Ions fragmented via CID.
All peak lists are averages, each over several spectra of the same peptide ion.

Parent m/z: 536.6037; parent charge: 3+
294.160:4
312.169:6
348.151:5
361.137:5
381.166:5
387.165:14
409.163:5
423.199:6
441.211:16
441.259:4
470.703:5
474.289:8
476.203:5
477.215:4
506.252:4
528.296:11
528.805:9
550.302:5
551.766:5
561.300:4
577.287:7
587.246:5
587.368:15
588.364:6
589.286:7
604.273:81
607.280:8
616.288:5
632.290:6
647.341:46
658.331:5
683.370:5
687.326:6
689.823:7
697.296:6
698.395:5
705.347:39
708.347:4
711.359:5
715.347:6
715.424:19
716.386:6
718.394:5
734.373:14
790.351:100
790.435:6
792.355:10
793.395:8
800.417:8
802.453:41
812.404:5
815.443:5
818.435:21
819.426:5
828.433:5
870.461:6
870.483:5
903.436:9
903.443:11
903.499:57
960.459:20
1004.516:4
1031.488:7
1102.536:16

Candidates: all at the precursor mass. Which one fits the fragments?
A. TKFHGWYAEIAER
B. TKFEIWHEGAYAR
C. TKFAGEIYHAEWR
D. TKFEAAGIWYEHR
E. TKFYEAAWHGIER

Chosen: D (TKFEAAGIWYEHR).

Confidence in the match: firm
Ion assignments: 294.160 [y(2)-H2O], 312.169 [y(2)], 348.151 [int. FEA], 387.165 [y(5)-NH3²⁺], 423.199 [y(3)-H2O], 441.211 [y(3)], 506.252 [b(4)], 551.766 [y(9)²⁺], 577.287 [b(5)], 587.246 [y(4)-NH3], 604.273 [y(4)], 607.280 [y(10)-H2O²⁺], 616.288 [y(10)²⁺], 687.326 [b(7)-H2O], 689.823 [y(11)²⁺], 705.347 [b(7)], 708.347 [b(12)-H2O²⁺], 790.351 [y(5)], 790.435 [a(8)], 800.417 [b(8)-H2O], 818.435 [b(8)], 819.426 [b(8) 13C], 903.443 [y(6)], 960.459 [y(7)], 1004.516 [b(9)], 1031.488 [y(8)], 1102.536 [y(9)]